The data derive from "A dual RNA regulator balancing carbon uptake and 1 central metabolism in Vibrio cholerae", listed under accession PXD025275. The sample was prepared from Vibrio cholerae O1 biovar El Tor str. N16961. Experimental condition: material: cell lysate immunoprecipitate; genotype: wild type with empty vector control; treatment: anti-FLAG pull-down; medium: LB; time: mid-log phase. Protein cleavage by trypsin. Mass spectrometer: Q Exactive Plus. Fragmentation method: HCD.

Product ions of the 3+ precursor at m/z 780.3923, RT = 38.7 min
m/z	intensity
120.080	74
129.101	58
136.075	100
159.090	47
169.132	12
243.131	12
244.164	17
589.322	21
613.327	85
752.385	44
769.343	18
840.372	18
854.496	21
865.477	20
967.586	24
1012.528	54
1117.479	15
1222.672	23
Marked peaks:
Imm-F: 120.080
y1-H2O: 129.101
Imm-Y: 136.075
y7: 589.322
y8: 752.385
b8: 769.343
b9: 840.372
y9: 865.477
y10: 1012.528
b11: 1117.479
y12: 1222.672
First choice: QVSDNPGAAYNPLFLYGGTGLGK
Chance of being right: 90%
Alternatives: none found
PTMs: none
Share of listed intensity explained: 67%
Backbone bonds with an ion: 7 of 22
From protein: Chromosomal replication initiator protein DnaA (dnaA, Q9KVX6)
Location: 156-178
Order taken from the database: Q1-A8, Y10-N11, P12-L13, G17-K23